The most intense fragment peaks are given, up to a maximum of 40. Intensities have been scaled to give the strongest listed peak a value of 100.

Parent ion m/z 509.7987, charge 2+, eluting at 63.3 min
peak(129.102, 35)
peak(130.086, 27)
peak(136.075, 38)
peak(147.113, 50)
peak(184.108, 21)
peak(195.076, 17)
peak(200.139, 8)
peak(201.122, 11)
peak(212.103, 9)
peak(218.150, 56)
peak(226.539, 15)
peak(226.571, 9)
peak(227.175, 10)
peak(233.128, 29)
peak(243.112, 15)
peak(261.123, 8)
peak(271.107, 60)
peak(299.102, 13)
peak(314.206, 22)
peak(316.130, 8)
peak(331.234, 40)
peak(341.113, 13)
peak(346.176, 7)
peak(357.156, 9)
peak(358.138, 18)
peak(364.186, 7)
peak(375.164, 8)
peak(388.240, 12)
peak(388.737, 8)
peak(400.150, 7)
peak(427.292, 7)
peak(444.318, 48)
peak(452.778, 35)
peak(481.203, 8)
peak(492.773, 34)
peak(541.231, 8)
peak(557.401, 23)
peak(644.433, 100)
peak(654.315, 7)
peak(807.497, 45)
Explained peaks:
ion	m/z
y1-H2O	129.102
y1-NH3	130.086
imm Y	136.075
y1	147.113
a2	184.108
b2-NH3	195.076
y2-H2O	200.139
y2-NH3	201.122
b2	212.103
y2	218.150
int(IL)	227.175
int(PY-CO)	233.128
int(PY)	261.123
y3-NH3	314.206
y3	331.234
int(YSI-H2O)	346.176
b3-H2O	357.156
b3-NH3	358.138
int(YSI)	364.186
b3	375.164
y4-NH3	427.292
y4	444.318
y8²⁺	452.778
y5	557.401
y6	644.433
y7	807.497
Sequence: NPYSILLAK
Confidence: confident
Next best: none found
Modified residues: none | Chemical formula: C48H79N11O13 | Calculated mass: 1017.5859 Da | Explained intensity: 76% | Species: Fervidobacterium pennivorans | Measured neutral mass: 1017.583 Da

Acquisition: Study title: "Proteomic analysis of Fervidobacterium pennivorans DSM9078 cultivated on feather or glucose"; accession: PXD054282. Sample species: Fervidobacterium pennivorans DSM 9078. Recorded for this sample: strain: DSM 9078; genome: CP003260. Digestion of the proteins employed trypsin. Measurements were performed with Orbitrap Exploris 480 as the instrument.